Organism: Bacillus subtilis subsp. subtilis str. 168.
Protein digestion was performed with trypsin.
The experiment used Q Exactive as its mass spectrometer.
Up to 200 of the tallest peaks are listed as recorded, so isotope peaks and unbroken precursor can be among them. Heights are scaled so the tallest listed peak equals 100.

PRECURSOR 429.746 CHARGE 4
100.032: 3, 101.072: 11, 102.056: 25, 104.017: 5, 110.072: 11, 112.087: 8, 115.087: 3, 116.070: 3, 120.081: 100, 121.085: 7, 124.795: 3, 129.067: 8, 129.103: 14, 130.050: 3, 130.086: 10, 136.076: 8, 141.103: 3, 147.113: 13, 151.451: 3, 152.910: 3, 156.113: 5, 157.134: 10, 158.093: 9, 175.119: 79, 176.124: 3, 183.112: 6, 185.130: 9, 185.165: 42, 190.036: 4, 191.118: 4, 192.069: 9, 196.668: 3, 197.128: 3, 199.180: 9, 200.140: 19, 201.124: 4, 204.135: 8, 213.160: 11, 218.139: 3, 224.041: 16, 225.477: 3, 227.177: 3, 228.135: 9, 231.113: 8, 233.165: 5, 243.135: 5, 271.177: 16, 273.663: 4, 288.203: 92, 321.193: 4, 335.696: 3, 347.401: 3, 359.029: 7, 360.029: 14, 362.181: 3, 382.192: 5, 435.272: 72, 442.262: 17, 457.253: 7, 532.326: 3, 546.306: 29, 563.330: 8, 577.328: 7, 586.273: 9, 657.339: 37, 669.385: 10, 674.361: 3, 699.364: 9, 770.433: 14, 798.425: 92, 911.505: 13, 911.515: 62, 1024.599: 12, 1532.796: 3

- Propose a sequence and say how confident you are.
  LVYRHELLEQFLR
Conf.: 99%

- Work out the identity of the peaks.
  101.072 → Q immonium
102.056 → E immonium
110.072 → H immonium
112.087 → R-NH3 immonium
120.081 → F immonium
121.085 → F immonium isotope
136.076 → Y immonium
158.093 → y1-NH3
175.119 → y1
176.124 → y1 isotope
185.165 → a2
199.180 → int. LL-CO
213.160 → b2
218.139 → y3^2+
227.177 → int. LL
243.135 → int. EL
271.177 → y2-NH3
288.203 → y2
435.272 → y3
532.326 → b4
546.306 → y4-NH3
563.330 → y4
577.328 → b9^2+
586.273 → int. YRHE
669.385 → b5
674.361 → y5-H2O
770.433 → a6
798.425 → b6
911.505 → b7
1024.599 → b8